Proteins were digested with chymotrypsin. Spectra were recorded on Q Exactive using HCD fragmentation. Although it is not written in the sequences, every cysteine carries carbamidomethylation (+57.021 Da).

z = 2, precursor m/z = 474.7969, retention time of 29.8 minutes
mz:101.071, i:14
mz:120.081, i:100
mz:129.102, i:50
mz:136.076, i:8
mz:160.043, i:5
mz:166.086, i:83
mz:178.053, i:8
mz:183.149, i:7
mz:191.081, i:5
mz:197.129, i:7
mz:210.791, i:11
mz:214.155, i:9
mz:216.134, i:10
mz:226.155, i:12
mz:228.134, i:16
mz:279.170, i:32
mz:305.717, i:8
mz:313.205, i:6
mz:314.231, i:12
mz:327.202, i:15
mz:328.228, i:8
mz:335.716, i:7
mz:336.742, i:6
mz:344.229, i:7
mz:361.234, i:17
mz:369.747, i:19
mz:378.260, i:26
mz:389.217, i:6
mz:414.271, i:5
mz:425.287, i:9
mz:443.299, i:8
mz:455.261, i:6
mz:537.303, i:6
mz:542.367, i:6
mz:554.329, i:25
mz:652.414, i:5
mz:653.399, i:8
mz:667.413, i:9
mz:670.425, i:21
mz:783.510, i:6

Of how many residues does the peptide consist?
8 residues in total.

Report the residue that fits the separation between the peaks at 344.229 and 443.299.
The separation is 99.070, consistent with valine (V) at residue mass 99.068.

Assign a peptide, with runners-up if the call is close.
#1 KSKVVQLF (firm)

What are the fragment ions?
166.09 (y1), 279.17 (y2), 216.13 (b2), 344.23 (b3), 443.30 (b4), 542.37 (b5), 670.43 (b6), 335.72 (b6++), 783.51 (b7), 389.22 (y3-H2O), 327.20 (b3-NH3), 425.29 (b4-H2O), 652.41 (b6-H2O), 653.40 (b6-NH3), 228.13 (internal-VQ), 414.27 (internal-SKVV), 101.07 (Q immonium), 120.08 (F immonium)

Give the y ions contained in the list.
y1 and y2.